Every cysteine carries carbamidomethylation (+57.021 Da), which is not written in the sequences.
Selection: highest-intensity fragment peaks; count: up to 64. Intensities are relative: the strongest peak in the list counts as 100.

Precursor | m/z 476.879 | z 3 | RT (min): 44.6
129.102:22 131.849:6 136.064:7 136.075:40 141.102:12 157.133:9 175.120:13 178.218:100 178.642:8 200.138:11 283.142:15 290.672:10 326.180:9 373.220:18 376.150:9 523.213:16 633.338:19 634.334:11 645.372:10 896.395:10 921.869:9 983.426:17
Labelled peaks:
mz,ion
175.120,y1
523.213,y4
896.395,y6
983.426,y7
Rank 1: ATLCSMK(+114.04)GCMR
ID confidence: 90%
PTMs: a diglycine remnant of ubiquitin on K7
Intensity explained: 15%
Bonds covered: 4 of 10
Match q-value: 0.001
Protein: Adenomatous polyposis coli protein (APC, P25054)
Position in protein: 517-527
Residues the ladder does not order: A1-C4, M6-K7, G8-M10

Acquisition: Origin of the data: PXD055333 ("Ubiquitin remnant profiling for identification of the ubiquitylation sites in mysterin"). Sample source (organism): Homo sapiens. Conditions of this sample: strain: HEK293T; material: cells; genotype: mysterin RING finger mutant (H4014N) overexpression; extract: K-ε-GG ubiquitin remnant peptide enrichment. Digested with trypsin. Recorded with HCD fragmentation (instrument: Orbitrap Fusion Lumos).